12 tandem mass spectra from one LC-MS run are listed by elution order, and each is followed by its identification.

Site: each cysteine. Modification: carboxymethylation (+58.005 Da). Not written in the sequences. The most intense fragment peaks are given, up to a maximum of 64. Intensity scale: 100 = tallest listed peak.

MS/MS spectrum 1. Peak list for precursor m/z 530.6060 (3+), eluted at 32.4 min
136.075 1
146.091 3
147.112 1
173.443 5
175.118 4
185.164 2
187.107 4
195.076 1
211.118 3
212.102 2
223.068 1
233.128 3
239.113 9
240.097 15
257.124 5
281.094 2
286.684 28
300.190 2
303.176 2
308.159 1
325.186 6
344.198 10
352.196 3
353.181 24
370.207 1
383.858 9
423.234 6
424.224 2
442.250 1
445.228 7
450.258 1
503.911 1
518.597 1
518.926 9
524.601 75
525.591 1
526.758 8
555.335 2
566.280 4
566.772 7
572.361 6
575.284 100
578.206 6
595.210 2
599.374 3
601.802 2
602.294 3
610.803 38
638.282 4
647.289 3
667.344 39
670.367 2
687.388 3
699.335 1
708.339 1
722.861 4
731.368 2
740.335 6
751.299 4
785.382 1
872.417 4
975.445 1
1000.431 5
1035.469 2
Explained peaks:
y_1 +R 175.12
y_2 +Q 303.18
y_4 +LR 572.36
y_4(2+) 286.68
y_5 +D 687.39
y_5(2+) 344.20
y_7(2+) +SD 445.23
y_8(2+) +Y 526.76
y_9(2+) +P 575.28
y_10(2+) +A 610.80
y_11(2+) +L 667.34
y_12(2+) +Q 731.37
b_2 +QQ 257.12
b_3 +L 370.21
y_3-17 442.25
y_4-17 555.34
y_5-17 670.37
y_6-17 785.38
y_7-17 872.42
y_9-18(2+) 566.28
y_9-17(2+) 566.77
y_10-18(2+) 601.80
y_10-17(2+) 602.29
y_12-17(2+) 722.86
b_2-18 239.11
b_2-17 240.10
b_3-18 352.20
b_3-17 353.18
b_4-18 423.23
b_9-18 1000.43
p-18(3+) 524.60
PYSDD internal 578.21
imm(Y) 136.08
Best candidate: QQLAPYSDDLRQR (confidence 0.99)
Theoretical neutral mass: 1588.7958 Da
Error: +0.3 ppm
Explained intensity: 83%
Bonds covered: 10 of 12
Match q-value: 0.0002
Species: Bos taurus

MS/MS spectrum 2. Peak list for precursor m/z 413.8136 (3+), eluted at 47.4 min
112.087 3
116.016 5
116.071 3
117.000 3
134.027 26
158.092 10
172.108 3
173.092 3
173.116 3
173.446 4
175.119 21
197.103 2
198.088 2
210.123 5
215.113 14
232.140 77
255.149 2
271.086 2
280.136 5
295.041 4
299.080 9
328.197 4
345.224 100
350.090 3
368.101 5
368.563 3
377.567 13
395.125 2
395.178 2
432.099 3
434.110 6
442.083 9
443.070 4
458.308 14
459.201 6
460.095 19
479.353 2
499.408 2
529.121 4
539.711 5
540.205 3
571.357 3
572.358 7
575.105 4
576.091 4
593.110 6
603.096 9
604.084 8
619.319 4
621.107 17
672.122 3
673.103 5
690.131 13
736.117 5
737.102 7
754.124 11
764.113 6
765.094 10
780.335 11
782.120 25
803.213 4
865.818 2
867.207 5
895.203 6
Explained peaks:
y_1 +R 175.12
y_2 +G 232.14
y_3 +L 345.22
y_3(2+) 173.12
y_4 +L 458.31
y_5 +C 619.32
y_6 +C 780.34
y_7(2+) +H 459.20
y_8(2+) +C 539.71
b_3 +CCH 460.10
b_4 +C 621.11
b_5 +C 782.12
b_6 +L 895.20
y_1-17 158.09
y_2-17 215.11
y_3-17 328.20
b_3-18 442.08
b_4-18 603.10
b_5-18 764.11
a_1 134.03
a_2 295.04
a_3 432.10
a_4 593.11
a_5 754.12
a_6 867.21
CH-28 internal 271.09
CH internal 299.08
imm(R-17) 112.09
Best candidate: CCHCCLLGR (confidence 0.99)
Theoretical neutral mass: 1238.4188 Da
Error: +0.1 ppm
Explained intensity: 73%
Bonds covered: 8 of 8
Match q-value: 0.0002
Species: Homo sapiens

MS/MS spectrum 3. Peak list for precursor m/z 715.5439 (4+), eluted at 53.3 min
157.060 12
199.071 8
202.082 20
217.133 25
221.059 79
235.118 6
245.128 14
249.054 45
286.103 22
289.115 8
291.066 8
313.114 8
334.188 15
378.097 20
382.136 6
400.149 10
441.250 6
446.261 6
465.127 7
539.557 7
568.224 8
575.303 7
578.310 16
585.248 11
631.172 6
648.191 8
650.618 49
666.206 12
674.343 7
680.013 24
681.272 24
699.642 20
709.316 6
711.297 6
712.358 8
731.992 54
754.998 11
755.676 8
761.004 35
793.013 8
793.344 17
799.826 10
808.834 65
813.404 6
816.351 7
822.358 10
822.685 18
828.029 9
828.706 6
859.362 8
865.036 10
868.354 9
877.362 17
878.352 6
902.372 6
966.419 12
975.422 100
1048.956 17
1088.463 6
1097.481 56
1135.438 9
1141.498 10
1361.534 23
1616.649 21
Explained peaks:
y_4 446.26
y_5 +E 575.30
y_6 +H 712.36
y_7 +T 813.40
y_9 +CC 1135.44
y_9(2+) 568.22
y_11 +PE 1361.53
y_11(2+) 681.27
y_14 +PGT 1616.65
y_14(2+) 808.83
y_14(3+) 539.56
y_15(2+) +H 877.36
y_15(3+) 585.25
y_17(2+) +PV 975.42
y_17(3+) 650.62
y_18(2+) +F 1048.96
y_18(3+) 699.64
y_19(2+) +P 1097.48
y_19(3+) 731.99
y_20(3+) +S 761.00
y_22(3+) +SN 828.03
b_2 +SC 249.05
b_3 +E 378.10
b_4 +S 465.13
b_6 +NS 666.21
y_14-18(2+) 799.83
y_15-18(2+) 868.35
y_17-18(2+) 966.42
b_6-18 648.19
a_2 221.06
SN internal 202.08
PF-28 internal 217.13
HP internal 235.12
PF internal 245.13
SNS internal 289.12
CE internal 291.07
PVH internal 334.19
PFPV internal 441.25
PFPVH internal 578.31
Best candidate: SCESNSPFPVHPGTPECCTHEGLEK (confidence 0.99)
Theoretical neutral mass: 2858.1470 Da
Error: -0.2 ppm
Explained intensity: 78%
Bonds covered: 15 of 24
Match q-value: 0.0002
Species: Bos taurus

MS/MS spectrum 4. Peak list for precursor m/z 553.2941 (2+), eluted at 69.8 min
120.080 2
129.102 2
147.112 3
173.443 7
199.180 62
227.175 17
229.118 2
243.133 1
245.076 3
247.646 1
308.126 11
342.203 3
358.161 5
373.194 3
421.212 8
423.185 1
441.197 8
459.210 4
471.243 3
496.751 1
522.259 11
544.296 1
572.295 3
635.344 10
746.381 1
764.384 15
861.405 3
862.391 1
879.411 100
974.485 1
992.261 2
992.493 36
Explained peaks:
y_1 +K 147.11
y_2 +C 308.13
y_3 +L 421.21
y_4 +T 522.26
y_5 +L 635.34
y_6 +E 764.38
y_7 +D 879.41
y_8 +L 992.49
y_8(2+) 496.75
b_2 +IL 227.18
b_3 +D 342.20
b_4 +E 471.24
y_1-18 129.10
y_7-18 861.41
y_7-17 862.39
y_8-18 974.49
a_2 199.18
LD internal 229.12
EL internal 243.13
DE internal 245.08
LDE internal 358.16
DELT internal 459.21
Best candidate: ILDELTLCK (confidence 0.99)
Theoretical neutral mass: 1104.5737 Da
Error: -0.0 ppm
Explained intensity: 91%
Bonds covered: 8 of 8
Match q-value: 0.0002

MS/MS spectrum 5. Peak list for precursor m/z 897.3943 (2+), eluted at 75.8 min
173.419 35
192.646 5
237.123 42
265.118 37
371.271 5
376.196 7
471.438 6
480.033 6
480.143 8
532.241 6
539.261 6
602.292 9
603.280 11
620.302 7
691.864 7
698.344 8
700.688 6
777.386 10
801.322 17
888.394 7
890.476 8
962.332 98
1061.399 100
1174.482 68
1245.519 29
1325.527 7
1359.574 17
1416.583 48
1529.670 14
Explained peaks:
y_4 376.20
y_5 +Y 539.26
y_7 +TC 801.32
y_8 +C 962.33
y_9 +V 1061.40
y_10 +L 1174.48
y_11 +A 1245.52
y_12 +N 1359.57
y_13 +G 1416.58
y_14 +L 1529.67
b_2 +TY 265.12
b_6 620.30
b_5-17 532.24
b_6-18 602.29
b_6-17 603.28
a_2 237.12
p-18(2+) 888.39
Best candidate: TYLGNALVCTCYGGSR (confidence 0.99)
Theoretical neutral mass: 1792.7760 Da
Error: -1.1 ppm
Explained intensity: 83%
Bonds covered: 10 of 15
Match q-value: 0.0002
Species: Homo sapiens

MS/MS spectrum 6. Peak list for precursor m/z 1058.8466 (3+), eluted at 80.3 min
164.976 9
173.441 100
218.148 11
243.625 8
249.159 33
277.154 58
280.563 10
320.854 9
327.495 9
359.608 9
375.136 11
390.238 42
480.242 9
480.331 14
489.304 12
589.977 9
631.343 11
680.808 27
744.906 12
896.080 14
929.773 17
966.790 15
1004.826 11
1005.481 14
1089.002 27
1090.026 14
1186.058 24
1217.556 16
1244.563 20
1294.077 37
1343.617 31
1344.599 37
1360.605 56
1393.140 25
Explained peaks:
y_2 +AK 218.15
y_6 631.34
y_13 1360.61
y_13(2+) 680.81
y_20(2+) 1089.00
y_22(2+) +GH 1186.06
y_24(2+) +TD 1294.08
y_25(2+) +V 1343.62
y_26(2+) +V 1393.14
b_2 +YL 277.15
b_3 +I 390.24
b_4 +V 489.30
a_2 249.16
Best candidate: YLIVVTDGHPLEGYKEPCGGLEDAVNEAK (confidence 0.90)
Theoretical neutral mass: 3173.5227 Da
Error: -1.5 ppm
Explained intensity: 52%
Bonds covered: 9 of 28
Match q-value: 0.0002
Species: Homo sapiens

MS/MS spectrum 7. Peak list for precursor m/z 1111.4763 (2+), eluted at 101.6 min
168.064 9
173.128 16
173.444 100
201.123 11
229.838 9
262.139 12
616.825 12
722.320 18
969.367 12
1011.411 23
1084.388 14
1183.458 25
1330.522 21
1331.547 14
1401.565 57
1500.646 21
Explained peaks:
y_2 +DK 262.14
y_8 969.37
y_9 +D 1084.39
y_10 +V 1183.46
y_11 +F 1330.52
y_12 +A 1401.57
y_13 +V 1500.65
y_17(2+) 1011.41
b_2 +TV 201.12
b_6 722.32
a_2 173.13
Best candidate: TVMENFVAFVDKCCAADDK (confidence 0.90)
Theoretical neutral mass: 2220.9377 Da
Error: +0.1 ppm
Explained intensity: 61%
Bonds covered: 8 of 18
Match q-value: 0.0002
Species: Bos taurus

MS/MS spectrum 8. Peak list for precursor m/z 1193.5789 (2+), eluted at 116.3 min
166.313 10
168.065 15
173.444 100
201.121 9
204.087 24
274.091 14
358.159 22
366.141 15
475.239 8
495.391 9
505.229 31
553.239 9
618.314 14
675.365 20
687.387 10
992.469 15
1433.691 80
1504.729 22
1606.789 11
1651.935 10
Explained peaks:
y_7 675.37
y_10 +CGV 992.47
y_15 1433.69
y_16 +A 1504.73
b_3 +DIE 358.16
b_4 +F 505.23
b_5 +I 618.31
a_2 201.12
Best candidate: DIEFIYTAPSSAVCGVSLDVGGK (confidence 0.90)
Theoretical neutral mass: 2385.1410 Da
Error: +0.9 ppm
Explained intensity: 48%
Bonds covered: 7 of 22
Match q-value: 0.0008
Species: Homo sapiens

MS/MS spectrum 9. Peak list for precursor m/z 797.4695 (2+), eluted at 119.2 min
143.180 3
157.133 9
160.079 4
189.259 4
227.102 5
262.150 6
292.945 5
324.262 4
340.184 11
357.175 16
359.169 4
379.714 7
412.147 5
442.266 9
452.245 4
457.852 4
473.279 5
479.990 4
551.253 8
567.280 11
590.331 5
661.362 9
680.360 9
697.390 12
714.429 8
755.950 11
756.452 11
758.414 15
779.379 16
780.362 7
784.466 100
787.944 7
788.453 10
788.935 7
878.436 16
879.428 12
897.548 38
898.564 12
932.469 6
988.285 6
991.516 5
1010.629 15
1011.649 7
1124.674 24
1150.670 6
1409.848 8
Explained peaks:
y_4 473.28
y_7 +PTL 784.47
y_8 +L 897.55
y_9 +L 1010.63
y_10 +N 1124.67
b_4 357.18
b_7 +LNL 697.39
b_5-18 452.25
b_6-17 567.28
b_7-17 680.36
a_2 157.13
p-18(2+) 788.45
Best candidate: AIDGLNLLPTLLQGR (confidence 0.90)
Theoretical neutral mass: 1592.9250 Da
Error: -0.3 ppm
Explained intensity: 50%
Bonds covered: 6 of 14
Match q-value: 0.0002
Species: Homo sapiens

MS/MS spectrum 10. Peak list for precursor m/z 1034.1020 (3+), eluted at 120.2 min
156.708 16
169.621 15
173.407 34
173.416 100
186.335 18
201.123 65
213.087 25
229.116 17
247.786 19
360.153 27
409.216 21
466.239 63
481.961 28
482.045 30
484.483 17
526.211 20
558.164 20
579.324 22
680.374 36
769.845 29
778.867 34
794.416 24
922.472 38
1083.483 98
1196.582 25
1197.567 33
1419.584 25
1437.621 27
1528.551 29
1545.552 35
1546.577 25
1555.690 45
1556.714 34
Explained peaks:
y_3 +SFR 409.22
y_4 +G 466.24
y_5 +L 579.32
y_6 +T 680.37
y_7 +N 794.42
y_8 +Q 922.47
y_9 +C 1083.48
y_10 +I 1196.58
y_13 +PDF 1555.69
b_2 +DI 229.12
y_13-17(2+) 769.85
b_13-17 1528.55
a_2 201.12
PD internal 213.09
PDF internal 360.15
Best candidate: DIDECESGIHNCLPDFICQNTLGSFR (confidence 0.90)
Theoretical neutral mass: 3099.2896 Da
Error: -1.8 ppm
Explained intensity: 52%
Bonds covered: 10 of 25
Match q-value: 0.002
Species: Homo sapiens

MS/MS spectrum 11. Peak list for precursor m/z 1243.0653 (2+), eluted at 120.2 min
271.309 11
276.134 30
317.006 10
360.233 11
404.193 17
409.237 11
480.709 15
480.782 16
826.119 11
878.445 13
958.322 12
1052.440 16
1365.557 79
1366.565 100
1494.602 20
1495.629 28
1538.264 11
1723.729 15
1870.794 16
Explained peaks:
y_3 +YVK 409.24
y_8 1052.44
y_11 +PSE 1365.56
y_12 +E 1494.60
b_3 +LVF 360.23
b_7 878.45
FQQ internal 404.19
y_11 M+1 1366.57
Best candidate: LVFQQFDLEPSEGCFYDYVK (confidence 0.90)
Theoretical neutral mass: 2484.1195 Da
Error: -1.4 ppm
Explained intensity: 60%
Bonds covered: 6 of 19
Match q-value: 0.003
Species: Homo sapiens

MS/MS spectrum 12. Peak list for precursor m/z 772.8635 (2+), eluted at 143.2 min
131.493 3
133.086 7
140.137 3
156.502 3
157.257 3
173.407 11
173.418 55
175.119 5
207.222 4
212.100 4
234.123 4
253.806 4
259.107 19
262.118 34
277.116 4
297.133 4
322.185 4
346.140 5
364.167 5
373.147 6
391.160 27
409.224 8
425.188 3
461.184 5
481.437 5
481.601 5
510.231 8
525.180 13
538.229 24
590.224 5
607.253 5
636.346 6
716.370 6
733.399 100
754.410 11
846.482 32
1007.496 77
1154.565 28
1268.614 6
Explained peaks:
y_1 +R 175.12
y_2 +F 322.19
y_5 +NLS 636.35
y_6 +P 733.40
y_7 +L 846.48
y_8 +C 1007.50
y_9 +F 1154.57
y_10 +N 1268.61
b_2 +[Acetyl]-SF 277.12
b_3 +N 391.16
b_4 +F 538.23
y_6-17 716.37
b_2-18 259.11
b_3-18 373.15
a_4 510.23
FN-28 internal 234.12
FN internal 262.12
Best candidate: [Acetyl]-SFNFCLPNLSFR (confidence 0.99)
Theoretical neutral mass: 1543.7129 Da
Error: -0.3 ppm
Explained intensity: 70%
Bonds covered: 8 of 11
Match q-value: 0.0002

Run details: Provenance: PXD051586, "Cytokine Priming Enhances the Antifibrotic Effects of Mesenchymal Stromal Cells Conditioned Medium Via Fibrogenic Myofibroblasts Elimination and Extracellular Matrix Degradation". The sample material stems from Homo sapiens. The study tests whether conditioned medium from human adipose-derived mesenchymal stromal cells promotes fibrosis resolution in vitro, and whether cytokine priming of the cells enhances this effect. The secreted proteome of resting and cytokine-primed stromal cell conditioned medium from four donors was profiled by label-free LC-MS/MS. Experimental condition: strain: adipose-derived mesenchymal stromal cells; material: conditioned medium; treatment: none (resting); extract: proteins retained on 3 kDa filter. The enzyme used for digestion was trypsin. The experiment used Orbitrap Fusion as its mass spectrometer.